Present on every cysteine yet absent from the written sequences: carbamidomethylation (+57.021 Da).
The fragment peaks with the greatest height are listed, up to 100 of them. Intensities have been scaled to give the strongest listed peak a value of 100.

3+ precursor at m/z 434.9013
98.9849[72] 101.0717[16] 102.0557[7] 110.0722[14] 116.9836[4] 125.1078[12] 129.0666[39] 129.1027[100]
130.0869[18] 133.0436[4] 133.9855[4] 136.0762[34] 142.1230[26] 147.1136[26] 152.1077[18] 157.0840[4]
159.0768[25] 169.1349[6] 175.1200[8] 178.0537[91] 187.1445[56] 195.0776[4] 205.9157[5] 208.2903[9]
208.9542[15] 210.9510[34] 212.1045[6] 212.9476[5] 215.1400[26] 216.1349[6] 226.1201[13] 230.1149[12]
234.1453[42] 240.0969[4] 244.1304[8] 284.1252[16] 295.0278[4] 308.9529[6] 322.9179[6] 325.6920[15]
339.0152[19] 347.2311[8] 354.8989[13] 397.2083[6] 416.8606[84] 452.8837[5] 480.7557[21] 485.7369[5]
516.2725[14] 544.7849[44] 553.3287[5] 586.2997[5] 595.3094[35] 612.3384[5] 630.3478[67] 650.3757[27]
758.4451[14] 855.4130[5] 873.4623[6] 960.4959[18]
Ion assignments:
ion	m/z
y1 +K	147.1136
y2 +S	234.1453
y6	630.3478
y7 +K	758.4451
y8 +D	873.4623
y9 +S	960.4959
y9++	480.7557
y10++ +A	516.2725
y11++ +G	544.7849
y12++ +T	595.3094
y12+++	397.2083
b2 +LT	215.1400
y1-H2O	129.1027
y1-NH3	130.0869
y2-H2O	216.1349
y6-H2O	612.3384
y12-H2O++	586.2997
a2	187.1445
int. TGA-H2O	212.1045
int. TGA	230.1149
Ranked matches:
#1 LTGASDKPGE[Methyl]VSK [60%]
#2 none of these [40%]
Measured neutral mass: 1301.682 Da

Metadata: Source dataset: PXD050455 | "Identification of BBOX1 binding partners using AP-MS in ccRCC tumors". The origin of the sample is Homo sapiens. Recorded for this sample: material: cell-derived xenograft tumor; extract: HA-agarose immunoprecipitate, tryptic digest. Proteins were digested with trypsin. The measurements used Q Exactive HF as the mass spectrometer and HCD for fragmentation.